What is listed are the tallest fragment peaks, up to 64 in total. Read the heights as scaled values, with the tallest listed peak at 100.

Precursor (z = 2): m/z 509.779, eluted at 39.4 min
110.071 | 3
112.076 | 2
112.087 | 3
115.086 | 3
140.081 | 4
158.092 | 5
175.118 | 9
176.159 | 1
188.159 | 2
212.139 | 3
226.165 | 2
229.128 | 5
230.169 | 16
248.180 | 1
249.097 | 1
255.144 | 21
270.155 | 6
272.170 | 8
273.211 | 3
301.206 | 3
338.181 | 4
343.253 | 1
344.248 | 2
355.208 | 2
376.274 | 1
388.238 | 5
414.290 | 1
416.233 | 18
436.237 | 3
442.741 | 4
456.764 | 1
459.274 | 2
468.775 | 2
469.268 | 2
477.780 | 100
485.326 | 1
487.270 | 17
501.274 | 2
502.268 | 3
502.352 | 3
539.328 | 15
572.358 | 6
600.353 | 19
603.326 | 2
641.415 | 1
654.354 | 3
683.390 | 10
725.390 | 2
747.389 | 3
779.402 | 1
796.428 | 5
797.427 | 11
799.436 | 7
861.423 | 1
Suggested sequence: (+229.16)-ADALM(+15.99)PR (high)
PTMs: a TMT 6/10/11-plex tag on the N-terminus and oxidation on M5; Elemental formula: C40[13C]4H76N11[15N]O13S; Calculated mass: 1017.5480 Da; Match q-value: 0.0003; Protein match: Septin-1 (Septin1, P42209); Location: 172-178; Protein's organism: Mus musculus; Residues the ladder does not order: none
Labelled peaks:
477.780,parent-CH4SO++
255.144,y2-NH3
600.353,b4
416.233,b2
487.270,b3
230.169,intact tag
539.328,y5-CH4SO
683.390,b5-CH4SO
175.118,y1
272.170,y2
572.358,a4
388.238,a2
158.092,y1-NH3
301.206,b1
654.354,y6-CH4SO
273.211,a1
747.389,b5
112.087,imm(R-NH3)
459.274,a3
355.208,y3-CH4SO
603.326,y5

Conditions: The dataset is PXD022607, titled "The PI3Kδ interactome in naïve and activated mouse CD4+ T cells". Origin (species): Mus musculus. Conditions of this sample: material: CD4+ T cell blasts; extract: streptavidin affinity purification; mixed: p110δ-AviTag vs control pull-down, unstimulated vs TCR-stimulated. The digest was prepared with trypsin. Setup: Q Exactive Plus, HCD.